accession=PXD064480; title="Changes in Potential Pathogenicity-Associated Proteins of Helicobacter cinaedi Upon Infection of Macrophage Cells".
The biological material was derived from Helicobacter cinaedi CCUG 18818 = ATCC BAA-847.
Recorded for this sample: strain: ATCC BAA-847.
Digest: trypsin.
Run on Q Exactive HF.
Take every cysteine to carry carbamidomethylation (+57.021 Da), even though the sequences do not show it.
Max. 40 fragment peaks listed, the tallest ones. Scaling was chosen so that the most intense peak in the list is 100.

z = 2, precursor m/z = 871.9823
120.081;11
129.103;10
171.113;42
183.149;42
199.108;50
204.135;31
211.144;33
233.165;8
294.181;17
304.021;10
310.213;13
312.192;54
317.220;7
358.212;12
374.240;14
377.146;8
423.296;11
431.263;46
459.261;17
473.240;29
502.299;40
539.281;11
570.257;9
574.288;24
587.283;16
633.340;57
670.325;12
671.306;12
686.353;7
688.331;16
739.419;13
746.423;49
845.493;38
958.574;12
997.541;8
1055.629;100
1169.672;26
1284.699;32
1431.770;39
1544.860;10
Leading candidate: TPIFDNPIVIMAGGLGK
Chance of being right: 0.99
Modified residues: none
Formula: C80H131N19O22S
Mass error: +3.7 ppm
Backbone bonds with an ion: 14 of 16
Source protein: CBS domain protein (HCBAA847_0763, A0AAI8MM15)
Location: 116-132
Neutral mass: 1741.950 Da
Labelled peaks:
120.081;11 [imm(F)]
129.103;10 [y1-H2O+]
171.113;42 [a2+]
183.149;42 [PI-CO internal]
199.108;50 [b2+]
204.135;31 [y2+]
211.144;33 [PI internal]
233.165;8 [?]
294.181;17 [b3-H2O+]
304.021;10 [?]
310.213;13 [PIV internal]
312.192;54 [b3+]
317.220;7 [y3+]
358.212;12 [PIF internal]
374.240;14 [y4+]
377.146;8 [FDN internal]
423.296;11 [PIVI internal]
431.263;46 [y5+]
459.261;17 [b4+]
473.240;29 [PIFD internal]
502.299;40 [y6+]
539.281;11 [?]
570.257;9 [?]
574.288;24 [b5+]
587.283;16 [PIFDN internal]
633.340;57 [y7+]
670.325;12 [b6-H2O+]
671.306;12 [b6-NH3+]
686.353;7 [?]
688.331;16 [b6+]
739.419;13 [?]
746.423;49 [y8+]
845.493;38 [y9+]
958.574;12 [y10+]
997.541;8 [b9+]
1055.629;100 [y11+]
1169.672;26 [y12+]
1284.699;32 [y13+]
1431.770;39 [y14+]
1544.860;10 [y15+]